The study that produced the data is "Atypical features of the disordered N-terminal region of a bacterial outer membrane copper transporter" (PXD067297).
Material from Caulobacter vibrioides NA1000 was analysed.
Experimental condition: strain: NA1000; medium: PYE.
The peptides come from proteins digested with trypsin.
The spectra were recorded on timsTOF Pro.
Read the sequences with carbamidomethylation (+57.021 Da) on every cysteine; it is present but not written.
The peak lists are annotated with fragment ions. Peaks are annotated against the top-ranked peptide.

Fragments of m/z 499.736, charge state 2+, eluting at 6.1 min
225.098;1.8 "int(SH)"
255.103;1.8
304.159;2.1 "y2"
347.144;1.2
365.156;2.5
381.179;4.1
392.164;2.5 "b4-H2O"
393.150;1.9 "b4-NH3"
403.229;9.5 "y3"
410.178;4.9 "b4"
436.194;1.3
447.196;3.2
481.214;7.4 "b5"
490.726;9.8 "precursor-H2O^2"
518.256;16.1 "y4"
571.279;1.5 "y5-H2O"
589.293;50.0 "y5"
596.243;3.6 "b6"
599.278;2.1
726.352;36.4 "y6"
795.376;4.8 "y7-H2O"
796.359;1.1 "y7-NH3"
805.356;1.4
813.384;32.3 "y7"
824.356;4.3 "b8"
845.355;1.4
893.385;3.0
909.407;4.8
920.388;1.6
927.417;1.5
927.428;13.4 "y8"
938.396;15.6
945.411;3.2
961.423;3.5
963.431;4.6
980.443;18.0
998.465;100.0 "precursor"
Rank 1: ANSHADVER (very strong)
Mods: none; Chemical formula: C39H63N15O16; Calculated monoisotopic mass: 997.4577 Da; Backbone bonds with an ion: 8 of 8; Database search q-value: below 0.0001; Protein: Ornithine carbamoyltransferase (argF, Q9A653); Taxon: Caulobacter vibrioides; Measured neutral mass: 997.457 Da; Order not shown by the fragments: none